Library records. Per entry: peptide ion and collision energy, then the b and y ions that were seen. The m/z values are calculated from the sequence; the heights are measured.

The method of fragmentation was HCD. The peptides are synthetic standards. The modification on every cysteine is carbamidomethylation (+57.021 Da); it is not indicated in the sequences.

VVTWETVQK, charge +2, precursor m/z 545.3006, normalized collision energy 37
147.1128 21 y1
199.1441 100 b2
275.1714 63 y2
300.1918 13 b3
374.2398 43 y3
395.7083 2 y6²⁺
446.2322 2 y7²⁺
475.2875 70 y4
604.3301 87 y5
790.4094 48 y6
891.4570 88 y7
990.5255 10 y8

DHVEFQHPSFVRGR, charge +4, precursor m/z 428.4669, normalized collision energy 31
175.1190 2 y1
232.1404 1 y2
253.0931 24 b2
273.4926 4 y7³⁺
317.6928 1 y5²⁺
319.1789 4 y8³⁺
352.1616 8 b3
361.2088 7 y6²⁺
409.7352 100 y7²⁺
410.8879 3 y10³⁺
453.9021 2 y11³⁺
478.2647 16 y8²⁺
481.2041 8 b4
486.9249 3 y12³⁺
542.2939 4 y9²⁺
615.8282 10 y10²⁺
628.2725 6 b5
680.3495 6 y11²⁺
721.4104 1 y6
756.3311 5 b6
818.4631 2 y7

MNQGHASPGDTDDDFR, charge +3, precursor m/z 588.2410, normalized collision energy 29
175.1190 10 y1
246.0907 24 b2
284.6185 3 b5²⁺
320.1370 3 b6²⁺
322.1874 100 y2
363.6530 5 b7²⁺
374.1493 3 b3
384.6616 3 y6²⁺
437.2143 18 y3
498.2036 5 b10²⁺
519.2122 51 y9²⁺
552.2413 39 y4
562.7281 4 y10²⁺
568.2296 11 b5
639.2668 13 b6
666.7762 9 y12²⁺
667.2682 60 y5
695.2869 11 y13²⁺
726.2988 46 b7
759.3162 4 y14²⁺
768.3159 42 y6
816.3376 30 y15²⁺
880.3730 4 b9
883.3428 23 y7
940.3643 37 y8
995.4000 13 b10
1037.4170 44 y9
1124.4491 13 y10
1195.4862 11 y11

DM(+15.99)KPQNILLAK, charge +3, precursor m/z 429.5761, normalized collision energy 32
147.1128 61 y1
166.1206 2 y3²⁺
218.1499 95 y2
222.6627 4 y4²⁺
263.0696 17 b2
279.2047 2 y5²⁺
331.2340 75 y3
365.6631 4 b6²⁺
422.2051 5 b7²⁺
444.3181 100 y4
448.7818 11 y8²⁺
512.8293 17 y9²⁺
557.4021 15 y5
586.3470 1 y10²⁺
616.2759 6 b5
671.4450 9 y6
730.3188 12 b6
799.5036 2 y7
843.4029 4 b7
896.5564 8 y8
956.4870 1 b8

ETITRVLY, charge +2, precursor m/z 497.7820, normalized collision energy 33
182.0812 95 y1
231.0975 10 b2
295.1652 12 y2
550.3348 23 y4
601.3304 10 b5
651.3824 100 y5
700.3988 16 b6
764.4665 76 y6
813.4828 13 b7
865.5142 10 y7

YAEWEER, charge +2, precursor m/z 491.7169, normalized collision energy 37
175.1190 66 y1
235.1077 59 b2
304.1616 91 y2
310.1454 1 y4²⁺
364.1503 5 b3
433.2041 41 y3
619.2834 97 y4
748.3260 100 y5
819.3632 89 y6

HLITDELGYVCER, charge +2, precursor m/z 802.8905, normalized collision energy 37
175.1190 20 y1
251.1503 100 b2
304.1616 4 y2
364.2343 12 b3
464.1922 7 y3
563.2606 5 y4
580.3090 4 b5
709.3515 3 b6
726.3239 3 y5
783.3454 20 y6
896.4294 19 y7
1025.4720 37 y8
1140.4990 15 y9
1241.5466 41 y10
1354.6307 63 y11
1467.7148 18 y12

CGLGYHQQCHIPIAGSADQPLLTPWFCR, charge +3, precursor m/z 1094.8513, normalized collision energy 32
175.1190 12 y1
218.0594 10 b2
331.1435 8 b3
335.1496 8 y2
383.1787 4 y5²⁺
388.1649 5 b4
621.2505 65 b10²⁺
668.2973 6 y4
677.7926 38 b11²⁺
688.2872 11 b6
726.3190 13 b12²⁺
765.3501 82 y5
782.8610 14 b13²⁺
816.3458 13 b7
818.3796 7 b14²⁺
866.3978 52 y6
890.4063 4 b16²⁺
944.4043 8 b8
964.9880 6 y17²⁺
979.4818 28 y7
983.4384 21 b18²⁺
1047.4677 21 b19²⁺
1092.5659 14 y8
1104.4349 26 b9
1189.6187 100 y9
1241.4939 36 b10
1317.6772 27 y10
1354.5779 46 b11
1432.7042 16 y11
1503.7413 10 y12
1590.7733 4 y13
1647.7948 18 y14
1718.8319 14 y15
1928.9688 25 y17

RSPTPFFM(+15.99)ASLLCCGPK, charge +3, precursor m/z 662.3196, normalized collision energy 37
147.1128 5 y1
231.1125 4 y4²⁺
244.1404 5 b2
244.1656 17 y2
270.1505 7 b5²⁺
301.1870 29 y3
343.6847 6 b6²⁺
367.6698 2 y6²⁺
417.2189 9 b7²⁺
442.2408 51 b4
461.2177 33 y4
490.7366 9 b8²⁺
526.2551 2 b9²⁺
569.7711 2 b10²⁺
621.2484 54 y5
686.3621 100 b6
734.3324 53 y6
833.4304 48 b7
847.4164 25 y7
934.4485 36 y8
980.4658 6 b8
1005.4856 33 y9
1051.5029 3 b9
1152.5210 3 y10

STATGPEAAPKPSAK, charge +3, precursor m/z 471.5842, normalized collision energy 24
147.1128 2 y1
189.0870 23 b2
260.1241 2 b3
314.1949 2 y6²⁺
361.1718 3 b4
385.2320 2 y8²⁺
402.2347 4 y4
498.2797 19 y10²⁺
526.7904 45 y11²⁺
577.3142 54 y12²⁺
612.8328 100 y13²⁺
627.3824 13 y6
663.3566 4 y14²⁺
698.4196 6 y7
769.4567 4 y8

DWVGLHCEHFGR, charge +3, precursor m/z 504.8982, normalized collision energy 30
175.1190 3 y1
232.1404 6 y2
258.6375 2 y4²⁺
302.1135 50 b2
379.2088 9 y3
401.1819 2 b3
403.1741 5 y6²⁺
458.2034 2 b4
471.7036 63 y7²⁺
516.2678 9 y4
528.2456 12 y8²⁺
556.7563 92 y9²⁺
606.2905 100 y10²⁺
645.3104 10 y5
805.3410 30 y6
942.3999 7 y7

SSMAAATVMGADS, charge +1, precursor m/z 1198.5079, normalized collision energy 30
306.1118 29 b3
377.1489 79 b4
448.1860 100 b5
480.1759 87 y5
519.2231 79 b6
620.2708 71 b7
719.3392 32 b8

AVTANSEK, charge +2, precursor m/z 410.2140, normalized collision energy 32
147.1128 52 y1
171.1128 67 b2
272.1605 21 b3
276.1554 19 y2
325.1612 32 y6²⁺
363.1874 41 y3
477.2303 25 y4
548.2675 56 y5
649.3151 100 y6
748.3835 3 y7

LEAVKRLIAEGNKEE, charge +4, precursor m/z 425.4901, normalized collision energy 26
148.0604 41 y1
243.1339 94 b2
260.1241 8 y4²⁺
277.1030 6 y2
288.6348 12 y5²⁺
308.5394 5 b8³⁺
314.1711 20 b3
332.2184 14 b9³⁺
349.2214 5 b6²⁺
375.2326 30 b10³⁺
394.2398 8 b11³⁺
405.1980 55 y3
405.7634 9 b7²⁺
413.2395 3 b4
462.3055 12 b8²⁺
462.5964 11 y12³⁺
486.2755 83 y13³⁺
497.8240 42 b9²⁺
519.2409 44 y4
529.2897 100 y14³⁺
562.3453 24 b10²⁺
576.2624 94 y5
579.8093 3 y10²⁺
590.8561 26 b11²⁺
643.8568 11 y11²⁺
647.8775 11 b12²⁺
693.3910 5 y12²⁺
697.4355 3 b6
705.3050 14 y6
711.9250 5 b13²⁺
776.3421 6 y7
810.5196 8 b7